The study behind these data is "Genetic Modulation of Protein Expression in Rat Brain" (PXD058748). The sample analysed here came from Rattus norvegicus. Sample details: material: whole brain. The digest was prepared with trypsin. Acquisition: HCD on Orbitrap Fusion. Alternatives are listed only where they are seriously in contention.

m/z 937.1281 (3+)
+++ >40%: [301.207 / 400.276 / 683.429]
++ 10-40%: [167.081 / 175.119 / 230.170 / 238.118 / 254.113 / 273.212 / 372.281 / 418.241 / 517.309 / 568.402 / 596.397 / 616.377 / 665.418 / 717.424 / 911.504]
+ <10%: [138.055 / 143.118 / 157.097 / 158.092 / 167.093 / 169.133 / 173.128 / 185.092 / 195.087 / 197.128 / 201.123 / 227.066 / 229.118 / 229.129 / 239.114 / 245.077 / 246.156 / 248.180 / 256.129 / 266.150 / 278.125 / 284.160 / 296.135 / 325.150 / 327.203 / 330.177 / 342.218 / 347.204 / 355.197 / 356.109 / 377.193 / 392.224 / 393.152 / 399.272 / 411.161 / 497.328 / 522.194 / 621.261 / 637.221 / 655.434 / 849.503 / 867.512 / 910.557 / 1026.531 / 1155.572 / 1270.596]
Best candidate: (tmt)-AVPVSPSAVEEDEDEDGHTVVATAR (secure)
Modifications: a TMT 6/10/11-plex tag on the N-terminus; Theoretical neutral mass: 2808.3617 Da; Matched intensity: 89%; Bonds covered: 17 of 24; Protein match: Tight junction protein ZO-1 (Tjp1, A0A0G2K2P5); Position in protein: 1610-1634; Organism: Rattus norvegicus; Precursor neutral mass: 2808.362 Da; Stretches of unproven order: P6-S7, A8-E13, G17-H18
Peak labels: internal SP-CO = 157.097; y1-NH3 = 158.092; internal SP-H2O = 167.081; internal GH-CO = 167.093; internal VP-CO = 169.133; internal TV-CO = 173.128; y1 = 175.119; internal SP = 185.092; internal GH = 195.087; internal VP = 197.128; internal TV = 201.123; internal ED-H2O = 227.066; internal VE = 229.118; y2-NH3 = 229.129; tag ion = 230.170; internal PSA-H2O = 238.118; internal HT = 239.114; internal ED = 245.077; y2 = 246.156; internal PSA = 256.129; internal PVS-H2O = 266.150; a1 = 273.212; internal GHT-H2O = 278.125; internal PVS = 284.160; internal GHT = 296.135; b1 = 301.207; y3-NH3 = 330.177; y3 = 347.204; internal PSAV = 355.197; a2 = 372.281; b2 = 400.276; internal DGHT = 411.161; y4 = 418.241; b3 = 497.328; y5 = 517.309; a4 = 568.402; b4 = 596.397; y6 = 616.377; a5 = 655.434; b5-H2O = 665.418; b5 = 683.429; y7 = 717.424; b7-H2O = 849.503; b7 = 867.512; y9 = 911.504; y10 = 1026.531; y11 = 1155.572; y12 = 1270.596